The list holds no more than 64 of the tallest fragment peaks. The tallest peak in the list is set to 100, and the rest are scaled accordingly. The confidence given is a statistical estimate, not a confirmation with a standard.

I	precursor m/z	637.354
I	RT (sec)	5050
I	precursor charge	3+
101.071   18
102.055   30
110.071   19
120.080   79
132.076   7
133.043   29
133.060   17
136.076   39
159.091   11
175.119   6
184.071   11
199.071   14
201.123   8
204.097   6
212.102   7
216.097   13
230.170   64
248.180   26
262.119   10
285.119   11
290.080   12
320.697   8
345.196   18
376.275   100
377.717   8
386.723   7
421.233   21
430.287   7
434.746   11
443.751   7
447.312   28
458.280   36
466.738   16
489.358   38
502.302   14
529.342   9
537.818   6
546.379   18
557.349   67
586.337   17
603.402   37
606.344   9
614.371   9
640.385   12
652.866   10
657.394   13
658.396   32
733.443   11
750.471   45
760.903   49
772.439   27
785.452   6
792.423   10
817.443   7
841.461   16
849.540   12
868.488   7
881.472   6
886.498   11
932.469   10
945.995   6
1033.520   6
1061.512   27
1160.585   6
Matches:
  [TMT6plex]-DIVTNC[Carbamidomethyl]EVFNLK[TMT6plex] - high, 99%
PTMs: a TMT 6/10/11-plex tag on the N-terminus, carbamidomethylation on C6 and a TMT 6/10/11-plex tag on K12
Chemical formula: C79[13C]8H142N18[15N]2O25S
Theoretical neutral mass: 1909.0385 Da
Cleavages seen: 11 of 11
Order taken from the database: none
Explained peaks:
m/z 102.055: Imm-E
m/z 120.080: Imm-F
m/z 133.043: Imm-C(cam)
m/z 201.123: internal-VT
m/z 216.097: internal-TN
m/z 230.170: whole tag
m/z 262.119: internal-FN
m/z 290.080: internal-C[Carbamidomethyl]E
m/z 345.196: b1
m/z 376.275: y1
m/z 430.287: a2
m/z 458.280: b2
m/z 489.358: y2
m/z 557.349: b3
m/z 603.402: y3
m/z 640.385: b4-H2O
m/z 658.396: b4
m/z 733.443: y4-NH3
m/z 750.471: y4
m/z 772.439: b5
m/z 849.540: y5
m/z 932.469: b6
m/z 1033.520: a7
m/z 1061.512: b7
m/z 1160.585: b8

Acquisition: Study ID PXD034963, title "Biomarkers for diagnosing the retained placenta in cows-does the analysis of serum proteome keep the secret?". The biological source of the sample is Bos taurus. The study asked whether the serum proteome of dairy cows reveals biomarkers of retained placenta. Serum collected 12-24 h after calving from 9 cows with retained placenta and 6 with physiologic puerperium was compared by TMT-labelled LC-MS/MS, with each run holding five samples plus a pooled internal standard. Experimental condition: material: serum; time: 12-24 h after calving; mixed groups: retained placenta and physiologic puerperium samples plus pooled internal standard. Peptides were generated by digestion with trypsin. The data come from Q Exactive.